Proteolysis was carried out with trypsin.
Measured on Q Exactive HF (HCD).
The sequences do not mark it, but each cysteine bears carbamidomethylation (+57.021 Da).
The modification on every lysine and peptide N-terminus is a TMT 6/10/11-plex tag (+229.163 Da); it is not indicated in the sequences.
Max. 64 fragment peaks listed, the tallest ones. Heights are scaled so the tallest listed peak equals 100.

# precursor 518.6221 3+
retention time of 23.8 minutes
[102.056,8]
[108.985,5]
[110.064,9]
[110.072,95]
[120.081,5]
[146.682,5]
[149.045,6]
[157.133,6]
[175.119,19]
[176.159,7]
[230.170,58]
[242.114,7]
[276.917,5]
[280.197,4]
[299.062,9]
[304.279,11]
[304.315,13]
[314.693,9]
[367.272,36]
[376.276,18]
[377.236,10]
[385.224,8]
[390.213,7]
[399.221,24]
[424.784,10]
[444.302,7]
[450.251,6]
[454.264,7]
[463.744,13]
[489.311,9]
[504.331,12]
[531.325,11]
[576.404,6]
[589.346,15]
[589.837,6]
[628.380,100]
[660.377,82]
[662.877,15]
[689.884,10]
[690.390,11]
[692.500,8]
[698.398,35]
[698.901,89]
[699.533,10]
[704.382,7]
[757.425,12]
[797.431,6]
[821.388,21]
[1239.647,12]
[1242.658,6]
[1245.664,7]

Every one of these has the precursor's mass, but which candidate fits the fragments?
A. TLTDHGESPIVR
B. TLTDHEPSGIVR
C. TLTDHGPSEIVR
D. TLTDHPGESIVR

Pick B, TLTDHEPSGIVR. Counting the matched b and y ions gives 6 for A, 10 for B, 6 for C and 6 for D.

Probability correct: 99%
Fragment annotation: 102.056 E immonium, 110.072 H immonium, 175.119 y1, 230.170 tag ion, 242.114 int. PSG, 314.693 y6^2, 390.213 b5-H2O^2, 399.221 b5^2, 444.302 b2, 454.264 int. PSGIV, 463.744 b6^2, 531.325 y5, 628.380 y6, 660.377 b4, 757.425 y7, 797.431 b5